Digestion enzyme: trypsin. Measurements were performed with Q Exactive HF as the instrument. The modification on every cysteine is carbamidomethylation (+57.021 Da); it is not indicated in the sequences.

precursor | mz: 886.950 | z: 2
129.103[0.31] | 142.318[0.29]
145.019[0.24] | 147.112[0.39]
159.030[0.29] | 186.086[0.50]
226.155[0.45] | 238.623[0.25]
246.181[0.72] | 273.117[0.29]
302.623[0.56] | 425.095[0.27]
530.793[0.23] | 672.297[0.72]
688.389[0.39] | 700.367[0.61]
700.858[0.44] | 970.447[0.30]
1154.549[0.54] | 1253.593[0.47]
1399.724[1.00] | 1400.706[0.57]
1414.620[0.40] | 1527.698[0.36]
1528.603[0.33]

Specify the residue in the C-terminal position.
Lysine, K.

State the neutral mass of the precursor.
1771.885 Da, found by subtracting 1.00728 from the m/z and multiplying the difference by 2.

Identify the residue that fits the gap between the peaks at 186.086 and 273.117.
Delta = 87.031; match: serine (S) (residue mass 87.032).

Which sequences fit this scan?
1. ANSTPKEELDEEALVK (confident, 99%)

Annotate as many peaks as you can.
1399.724 -> y_12; 672.297 -> b_12++; 246.181 -> y_2; 700.367 -> y_12++; 186.086 -> b_2; 226.155 -> int PK; 1414.620 -> b_13; 147.112 -> y_1; 688.389 -> y_6; 1527.698 -> b_14; 129.103 -> y_1-H2O; 273.117 -> b_3

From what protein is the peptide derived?
DUF6987 domain-containing protein (ASPBRDRAFT_130294, A0A1L9UDQ2), residues 856 to 871.

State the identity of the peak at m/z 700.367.
Identity of m/z 700.367: y_12++ - the last 12 residues (PKEELDEEALVK), charge 2+.

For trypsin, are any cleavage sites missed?
The enzyme failed to cut after K6, giving a count of 1.